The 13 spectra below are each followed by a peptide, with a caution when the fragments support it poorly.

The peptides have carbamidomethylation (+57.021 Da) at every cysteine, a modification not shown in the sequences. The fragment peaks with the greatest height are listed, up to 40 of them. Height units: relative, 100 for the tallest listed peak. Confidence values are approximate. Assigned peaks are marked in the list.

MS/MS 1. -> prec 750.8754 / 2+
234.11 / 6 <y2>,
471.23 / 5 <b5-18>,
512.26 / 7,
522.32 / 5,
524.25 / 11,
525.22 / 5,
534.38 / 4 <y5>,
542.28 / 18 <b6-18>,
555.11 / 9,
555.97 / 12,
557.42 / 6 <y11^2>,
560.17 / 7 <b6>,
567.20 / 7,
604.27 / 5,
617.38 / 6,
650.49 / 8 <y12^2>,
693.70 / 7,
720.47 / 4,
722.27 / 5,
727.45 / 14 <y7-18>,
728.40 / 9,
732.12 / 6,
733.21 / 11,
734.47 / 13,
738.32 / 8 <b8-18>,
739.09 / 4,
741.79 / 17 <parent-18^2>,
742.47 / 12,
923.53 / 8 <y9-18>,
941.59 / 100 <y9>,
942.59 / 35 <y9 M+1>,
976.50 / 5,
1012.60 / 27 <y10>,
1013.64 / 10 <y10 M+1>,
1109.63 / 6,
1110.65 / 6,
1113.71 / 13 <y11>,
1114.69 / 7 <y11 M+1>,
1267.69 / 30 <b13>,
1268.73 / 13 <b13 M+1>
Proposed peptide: GGSWTAPVPNKGDSK (near certain)
Formula: C65H101N19O22 | Bond coverage: 6 of 14 | Source protein: eIF-4F 25 kDa subunit (CHLRE_03g199900v5, A8IXR5)

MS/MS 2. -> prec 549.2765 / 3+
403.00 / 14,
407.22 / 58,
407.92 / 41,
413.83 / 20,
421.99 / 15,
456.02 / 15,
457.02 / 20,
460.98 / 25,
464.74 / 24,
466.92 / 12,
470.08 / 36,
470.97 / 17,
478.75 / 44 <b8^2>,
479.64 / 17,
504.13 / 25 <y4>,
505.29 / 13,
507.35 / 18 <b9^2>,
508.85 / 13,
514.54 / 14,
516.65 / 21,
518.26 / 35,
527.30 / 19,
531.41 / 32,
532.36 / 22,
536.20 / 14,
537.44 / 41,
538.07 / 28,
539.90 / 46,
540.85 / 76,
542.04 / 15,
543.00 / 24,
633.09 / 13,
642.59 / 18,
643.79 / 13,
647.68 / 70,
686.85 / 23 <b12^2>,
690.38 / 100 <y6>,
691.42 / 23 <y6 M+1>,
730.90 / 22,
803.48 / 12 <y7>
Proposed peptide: RKDAEENLGETEVR (near certain)
Formula: C66H112N22O27 | Bond coverage: 5 of 13 | Source protein: 26S proteasome regulatory subunit RPN7 (CHLRE_13g581450v5, A0A2K3D0E5)

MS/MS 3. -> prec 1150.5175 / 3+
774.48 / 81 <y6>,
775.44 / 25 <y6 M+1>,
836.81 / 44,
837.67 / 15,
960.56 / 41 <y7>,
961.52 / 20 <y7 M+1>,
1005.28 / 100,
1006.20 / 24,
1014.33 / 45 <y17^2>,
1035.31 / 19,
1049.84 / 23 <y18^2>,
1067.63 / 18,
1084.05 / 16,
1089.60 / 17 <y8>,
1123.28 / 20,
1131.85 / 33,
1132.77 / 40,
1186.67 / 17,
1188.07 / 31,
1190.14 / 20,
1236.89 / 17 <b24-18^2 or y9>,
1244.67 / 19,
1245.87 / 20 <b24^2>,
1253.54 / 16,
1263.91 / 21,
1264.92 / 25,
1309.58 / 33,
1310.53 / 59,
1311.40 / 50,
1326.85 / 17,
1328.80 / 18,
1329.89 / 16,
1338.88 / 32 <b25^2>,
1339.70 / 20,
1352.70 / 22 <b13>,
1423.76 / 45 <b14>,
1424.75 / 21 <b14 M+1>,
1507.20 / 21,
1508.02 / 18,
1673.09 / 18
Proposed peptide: LGGSQLMEDGNSYAPVFASSDSFEWPTWQSR (toss-up)

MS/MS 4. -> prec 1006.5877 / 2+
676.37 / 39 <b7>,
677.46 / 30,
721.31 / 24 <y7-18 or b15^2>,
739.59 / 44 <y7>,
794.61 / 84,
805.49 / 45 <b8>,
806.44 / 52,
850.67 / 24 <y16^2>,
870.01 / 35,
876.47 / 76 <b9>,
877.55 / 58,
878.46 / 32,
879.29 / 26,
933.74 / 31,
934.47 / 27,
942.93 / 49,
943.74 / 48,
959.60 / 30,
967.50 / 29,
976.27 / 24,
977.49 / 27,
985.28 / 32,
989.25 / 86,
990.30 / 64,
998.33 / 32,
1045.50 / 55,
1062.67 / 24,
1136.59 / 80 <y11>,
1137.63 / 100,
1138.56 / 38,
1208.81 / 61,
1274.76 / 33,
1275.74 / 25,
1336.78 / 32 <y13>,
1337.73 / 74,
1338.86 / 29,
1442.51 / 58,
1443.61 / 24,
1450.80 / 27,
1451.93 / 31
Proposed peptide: LAAGLHLEAPATKPAPAQKK (very likely)
Formula: C91H154N26O25 | Bond coverage: 5 of 19 | Source protein: Ribosomal protein L19 (CHLRE_02g075700v5, A8IA18)

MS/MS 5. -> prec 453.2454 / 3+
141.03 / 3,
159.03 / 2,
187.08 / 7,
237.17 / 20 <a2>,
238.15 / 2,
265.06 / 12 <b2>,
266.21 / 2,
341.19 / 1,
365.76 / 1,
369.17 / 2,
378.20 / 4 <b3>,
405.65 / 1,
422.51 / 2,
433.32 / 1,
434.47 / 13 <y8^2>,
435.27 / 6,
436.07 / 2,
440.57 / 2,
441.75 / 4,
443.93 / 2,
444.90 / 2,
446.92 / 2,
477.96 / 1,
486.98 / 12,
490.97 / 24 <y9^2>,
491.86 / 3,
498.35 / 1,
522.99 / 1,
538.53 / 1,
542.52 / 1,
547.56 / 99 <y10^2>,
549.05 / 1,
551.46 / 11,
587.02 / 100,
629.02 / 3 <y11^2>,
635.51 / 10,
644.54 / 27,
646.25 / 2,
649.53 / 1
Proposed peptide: TYIIGGIVDHNR (very likely)
Formula: C60H96N18O18 | Bond coverage: 4 of 11 | Source protein: tRNA (guanine(9)-N(1))-methyltransferase (CHLRE_06g278500v5, A0A2K3DPJ9)

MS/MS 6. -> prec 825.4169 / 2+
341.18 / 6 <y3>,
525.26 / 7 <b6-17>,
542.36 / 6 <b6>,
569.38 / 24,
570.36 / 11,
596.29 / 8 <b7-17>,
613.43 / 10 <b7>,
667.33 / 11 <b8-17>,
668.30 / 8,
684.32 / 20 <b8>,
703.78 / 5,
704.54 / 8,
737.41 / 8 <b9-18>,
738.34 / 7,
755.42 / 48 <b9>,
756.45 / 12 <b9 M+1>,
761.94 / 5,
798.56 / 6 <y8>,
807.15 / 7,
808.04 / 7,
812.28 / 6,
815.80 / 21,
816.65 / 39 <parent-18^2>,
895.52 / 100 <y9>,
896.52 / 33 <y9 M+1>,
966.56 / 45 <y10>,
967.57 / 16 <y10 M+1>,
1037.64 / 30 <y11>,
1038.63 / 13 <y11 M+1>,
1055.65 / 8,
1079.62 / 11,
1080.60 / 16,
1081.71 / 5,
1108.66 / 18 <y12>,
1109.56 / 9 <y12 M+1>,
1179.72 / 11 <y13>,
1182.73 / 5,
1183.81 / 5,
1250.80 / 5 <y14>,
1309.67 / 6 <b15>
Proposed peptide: QEAAAAAAAPAGSNQPPK (very likely)
Formula: C69H112N22O25 | Bond coverage: 8 of 17 | Source protein: MI domain-containing protein (CHLRE_17g696250v5, A0A2K3CNL9)

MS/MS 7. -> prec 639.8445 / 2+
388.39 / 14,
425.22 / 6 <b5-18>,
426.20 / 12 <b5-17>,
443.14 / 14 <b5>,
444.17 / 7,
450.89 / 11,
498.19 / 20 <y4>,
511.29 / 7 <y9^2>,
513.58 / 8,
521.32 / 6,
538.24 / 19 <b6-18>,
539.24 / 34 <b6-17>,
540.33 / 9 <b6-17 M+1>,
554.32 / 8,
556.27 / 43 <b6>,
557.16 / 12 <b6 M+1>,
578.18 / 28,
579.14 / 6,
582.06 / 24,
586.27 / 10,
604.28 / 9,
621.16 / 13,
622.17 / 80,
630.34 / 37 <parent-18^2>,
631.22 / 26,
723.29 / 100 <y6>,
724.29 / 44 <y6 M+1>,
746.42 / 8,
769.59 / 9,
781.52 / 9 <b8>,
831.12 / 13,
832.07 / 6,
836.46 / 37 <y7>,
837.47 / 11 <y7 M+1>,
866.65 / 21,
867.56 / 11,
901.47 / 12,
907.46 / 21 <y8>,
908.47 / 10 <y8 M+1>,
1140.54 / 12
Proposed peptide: SGNLALPQPEPR (very likely)
Formula: C55H91N17O18 | Bond coverage: 5 of 11 | Source protein: Uncharacterized protein (CHLRE_17g743597v5, A0A2K3CRX4)

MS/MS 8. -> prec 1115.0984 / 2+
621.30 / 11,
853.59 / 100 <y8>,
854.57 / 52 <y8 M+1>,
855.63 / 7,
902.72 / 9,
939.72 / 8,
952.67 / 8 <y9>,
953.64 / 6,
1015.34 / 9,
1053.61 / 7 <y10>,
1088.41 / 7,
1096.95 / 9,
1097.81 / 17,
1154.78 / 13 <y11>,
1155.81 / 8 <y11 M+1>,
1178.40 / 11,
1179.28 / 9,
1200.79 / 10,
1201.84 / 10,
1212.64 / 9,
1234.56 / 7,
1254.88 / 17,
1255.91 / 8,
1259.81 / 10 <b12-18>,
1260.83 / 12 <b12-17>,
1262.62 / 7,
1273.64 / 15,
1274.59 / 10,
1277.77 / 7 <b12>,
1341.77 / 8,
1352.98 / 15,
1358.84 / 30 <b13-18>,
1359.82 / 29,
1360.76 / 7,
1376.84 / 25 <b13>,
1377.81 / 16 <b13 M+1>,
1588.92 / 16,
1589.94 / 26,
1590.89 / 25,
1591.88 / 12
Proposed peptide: YINAVTGQEVTTVPPALAWAK (toss-up)

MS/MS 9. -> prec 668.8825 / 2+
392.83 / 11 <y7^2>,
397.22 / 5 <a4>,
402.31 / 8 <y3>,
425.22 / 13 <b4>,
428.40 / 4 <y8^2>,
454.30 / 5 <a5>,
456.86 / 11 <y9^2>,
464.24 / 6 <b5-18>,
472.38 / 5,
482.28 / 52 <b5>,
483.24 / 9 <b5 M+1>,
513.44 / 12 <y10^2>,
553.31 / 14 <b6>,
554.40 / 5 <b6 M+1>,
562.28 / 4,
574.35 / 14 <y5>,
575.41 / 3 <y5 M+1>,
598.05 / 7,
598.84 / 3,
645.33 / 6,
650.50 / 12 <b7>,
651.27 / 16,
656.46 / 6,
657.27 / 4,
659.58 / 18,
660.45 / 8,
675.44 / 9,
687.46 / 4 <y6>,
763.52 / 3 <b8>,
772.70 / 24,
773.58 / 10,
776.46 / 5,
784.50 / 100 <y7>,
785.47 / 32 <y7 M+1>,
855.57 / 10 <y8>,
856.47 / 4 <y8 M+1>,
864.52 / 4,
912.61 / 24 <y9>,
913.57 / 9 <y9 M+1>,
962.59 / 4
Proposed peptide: (pyro)-QSLLGAPLGDVKR (near certain)
Formula: C59H101N17O18 | Bond coverage: 7 of 12 | Source protein: Uncharacterized protein (CHLRE_17g712300v5, A0A2K3CPR2)

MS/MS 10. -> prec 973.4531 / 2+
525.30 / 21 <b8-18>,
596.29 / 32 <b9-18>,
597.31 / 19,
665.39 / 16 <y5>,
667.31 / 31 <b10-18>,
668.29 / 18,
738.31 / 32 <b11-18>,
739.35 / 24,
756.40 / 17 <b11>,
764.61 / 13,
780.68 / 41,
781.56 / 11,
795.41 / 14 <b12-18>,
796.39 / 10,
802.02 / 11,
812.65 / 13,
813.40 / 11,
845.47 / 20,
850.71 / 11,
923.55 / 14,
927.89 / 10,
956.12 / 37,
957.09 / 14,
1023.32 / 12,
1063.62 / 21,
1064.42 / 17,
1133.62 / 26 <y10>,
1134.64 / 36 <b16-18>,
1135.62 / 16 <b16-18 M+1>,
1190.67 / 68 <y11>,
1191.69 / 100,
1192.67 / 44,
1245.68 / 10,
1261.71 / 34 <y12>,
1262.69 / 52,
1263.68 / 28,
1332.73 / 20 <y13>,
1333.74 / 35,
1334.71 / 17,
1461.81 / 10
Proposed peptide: EGAGGGGGAAAGPNGAEFLTER (toss-up)

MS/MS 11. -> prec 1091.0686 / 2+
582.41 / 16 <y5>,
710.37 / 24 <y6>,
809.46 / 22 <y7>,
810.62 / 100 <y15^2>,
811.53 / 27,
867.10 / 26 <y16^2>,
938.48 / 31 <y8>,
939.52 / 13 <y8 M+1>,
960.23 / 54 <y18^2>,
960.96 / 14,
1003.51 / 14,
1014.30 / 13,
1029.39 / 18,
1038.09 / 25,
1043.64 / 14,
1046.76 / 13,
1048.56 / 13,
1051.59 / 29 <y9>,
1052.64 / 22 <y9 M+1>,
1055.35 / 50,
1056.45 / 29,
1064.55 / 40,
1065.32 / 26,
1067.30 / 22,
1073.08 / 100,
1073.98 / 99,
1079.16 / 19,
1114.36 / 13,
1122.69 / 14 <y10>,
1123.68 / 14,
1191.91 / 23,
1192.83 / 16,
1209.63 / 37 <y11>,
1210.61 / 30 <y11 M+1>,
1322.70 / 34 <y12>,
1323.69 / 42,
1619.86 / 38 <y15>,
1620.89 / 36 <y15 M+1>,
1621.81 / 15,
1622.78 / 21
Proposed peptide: FDGELPSILSALEVQGHNVR (near certain)
Formula: C96H153N27O31 | Bond coverage: 11 of 19 | Source protein: ATP synthase subunit beta, mitochondrial (ATP2, P38482)

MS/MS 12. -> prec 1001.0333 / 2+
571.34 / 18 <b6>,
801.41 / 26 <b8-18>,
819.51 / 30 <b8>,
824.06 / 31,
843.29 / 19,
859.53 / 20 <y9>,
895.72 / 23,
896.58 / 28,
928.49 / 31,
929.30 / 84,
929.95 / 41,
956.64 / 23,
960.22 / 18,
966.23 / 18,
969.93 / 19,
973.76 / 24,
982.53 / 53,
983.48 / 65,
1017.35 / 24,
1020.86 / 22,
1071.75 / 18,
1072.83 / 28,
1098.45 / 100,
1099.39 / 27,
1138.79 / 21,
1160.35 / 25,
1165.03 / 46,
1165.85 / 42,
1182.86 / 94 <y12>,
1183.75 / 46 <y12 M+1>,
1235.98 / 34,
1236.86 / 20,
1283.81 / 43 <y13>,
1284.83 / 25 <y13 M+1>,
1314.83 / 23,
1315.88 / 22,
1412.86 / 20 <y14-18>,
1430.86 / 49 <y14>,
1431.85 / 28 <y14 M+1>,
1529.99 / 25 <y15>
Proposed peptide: DATALVM(ox)TPLLDDAGALAVK (very likely)
Formula: C87H149N21O30S | Bond coverage: 5 of 19 | Source protein: Uncharacterized protein (CHLRE_17g712300v5, A0A2K3CPR2)

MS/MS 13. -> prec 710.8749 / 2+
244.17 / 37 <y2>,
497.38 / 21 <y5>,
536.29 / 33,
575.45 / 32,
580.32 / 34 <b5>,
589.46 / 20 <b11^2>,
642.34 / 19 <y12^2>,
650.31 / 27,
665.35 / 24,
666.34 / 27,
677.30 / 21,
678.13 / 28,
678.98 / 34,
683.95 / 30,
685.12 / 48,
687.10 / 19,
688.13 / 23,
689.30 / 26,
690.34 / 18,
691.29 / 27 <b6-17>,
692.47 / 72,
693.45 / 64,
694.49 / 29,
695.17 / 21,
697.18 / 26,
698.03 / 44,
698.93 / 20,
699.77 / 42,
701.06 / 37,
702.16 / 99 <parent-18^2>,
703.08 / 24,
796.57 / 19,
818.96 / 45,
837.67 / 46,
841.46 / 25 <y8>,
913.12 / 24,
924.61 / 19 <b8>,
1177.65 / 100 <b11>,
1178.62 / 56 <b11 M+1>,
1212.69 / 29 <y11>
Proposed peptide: HAEELKESPGVPK (near certain)
Formula: C62H101N17O21 | Bond coverage: 5 of 12 | Source protein: Biotin carboxylase (CHLRE_08g359350v5, A0A2K3DGE7)

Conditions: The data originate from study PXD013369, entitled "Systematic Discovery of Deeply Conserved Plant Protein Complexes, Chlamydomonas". The sample was taken from Chlamydomonas reinhardtii. Cleaved with trypsin. Fragment masses are of low resolution, good to about 0.5 m/z.